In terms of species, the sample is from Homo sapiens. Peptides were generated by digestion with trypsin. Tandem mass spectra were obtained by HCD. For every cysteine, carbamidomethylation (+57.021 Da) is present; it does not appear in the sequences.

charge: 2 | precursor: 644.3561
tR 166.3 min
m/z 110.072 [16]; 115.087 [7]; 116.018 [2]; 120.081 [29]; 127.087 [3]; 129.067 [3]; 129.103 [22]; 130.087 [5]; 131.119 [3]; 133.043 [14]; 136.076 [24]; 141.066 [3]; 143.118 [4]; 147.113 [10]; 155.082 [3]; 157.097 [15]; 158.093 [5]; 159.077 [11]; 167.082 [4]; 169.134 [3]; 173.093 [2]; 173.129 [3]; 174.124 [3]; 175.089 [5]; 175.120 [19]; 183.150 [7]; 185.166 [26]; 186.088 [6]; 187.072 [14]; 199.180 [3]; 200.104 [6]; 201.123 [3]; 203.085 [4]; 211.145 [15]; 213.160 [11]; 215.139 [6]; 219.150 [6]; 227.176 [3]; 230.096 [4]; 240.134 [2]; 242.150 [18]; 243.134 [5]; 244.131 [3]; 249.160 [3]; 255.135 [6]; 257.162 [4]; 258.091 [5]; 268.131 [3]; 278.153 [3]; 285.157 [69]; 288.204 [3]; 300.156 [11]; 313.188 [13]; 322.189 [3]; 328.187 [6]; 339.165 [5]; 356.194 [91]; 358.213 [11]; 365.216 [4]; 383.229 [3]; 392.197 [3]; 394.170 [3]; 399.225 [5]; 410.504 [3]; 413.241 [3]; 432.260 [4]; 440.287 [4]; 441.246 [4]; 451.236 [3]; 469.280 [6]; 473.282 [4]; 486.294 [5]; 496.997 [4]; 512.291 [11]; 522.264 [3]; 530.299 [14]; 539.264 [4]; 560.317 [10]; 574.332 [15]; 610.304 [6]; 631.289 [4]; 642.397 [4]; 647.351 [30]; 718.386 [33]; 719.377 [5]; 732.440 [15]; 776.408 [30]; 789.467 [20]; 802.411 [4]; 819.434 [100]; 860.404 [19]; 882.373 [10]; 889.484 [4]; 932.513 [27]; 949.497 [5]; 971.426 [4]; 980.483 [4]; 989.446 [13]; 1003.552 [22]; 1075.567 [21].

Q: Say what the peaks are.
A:
175.12  y1+ +R
288.20  y2+ +L
473.28  y4+ +AN
560.32  y5+ +S
647.35  y6+ +S
718.39  y7+ +A
819.43  y8+ +T
932.51  y9+ +I
1003.55  y10+ +A
157.10  b1+ +[Carbamyl]-L
285.16  b2+ +Q
356.19  b3+ +A
469.28  b4+ +I
158.09  y1-NH3+
802.41  y8-NH3+
268.13  b2-NH3+
339.17  b3-NH3+
129.10  a1+
257.16  a2+
141.07  internal AS-H2O
155.08  internal TA-H2O
159.08  internal AS
173.09  internal TA
186.09  internal AN
200.10  internal QA
215.14  internal IT
313.19  internal QAI

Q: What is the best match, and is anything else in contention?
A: [Carbamyl]-LQAITASSANLR (firm)